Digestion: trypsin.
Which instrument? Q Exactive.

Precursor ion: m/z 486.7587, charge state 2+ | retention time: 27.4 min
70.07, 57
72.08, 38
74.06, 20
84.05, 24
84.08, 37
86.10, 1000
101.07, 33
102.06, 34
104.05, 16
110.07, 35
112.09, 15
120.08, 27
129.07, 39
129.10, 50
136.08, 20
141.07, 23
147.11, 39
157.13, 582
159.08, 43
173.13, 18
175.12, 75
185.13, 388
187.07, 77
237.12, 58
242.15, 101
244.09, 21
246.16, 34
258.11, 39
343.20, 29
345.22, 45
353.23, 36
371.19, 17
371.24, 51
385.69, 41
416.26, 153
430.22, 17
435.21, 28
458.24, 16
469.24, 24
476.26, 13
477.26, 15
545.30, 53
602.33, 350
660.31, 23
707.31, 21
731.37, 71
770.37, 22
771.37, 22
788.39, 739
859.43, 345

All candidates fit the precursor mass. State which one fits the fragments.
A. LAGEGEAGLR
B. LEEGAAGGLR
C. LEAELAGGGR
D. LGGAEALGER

Option A. Matching b and y ions: 11 for A, 4 for B, 3 for C and 4 for D.

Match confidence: 99%
Fragment annotation:
84.05  imm. E-H2O
86.10  imm. L/I
101.07  int. AG-CO
102.06  imm. E
112.09  imm. R-NH3
129.07  int. AG
157.13  a2
159.08  int. GE-CO
175.12  y1
185.13  b2
187.07  int. GE
242.15  b3
244.09  int. GEG
258.11  int. AGE
343.20  a4
345.22  y3
371.19  b4
385.69  y8-H2O 2+
416.26  y4
545.30  y5
602.33  y6
731.37  y7
770.37  y8-H2O
771.37  y8-NH3
788.39  y8
859.43  y9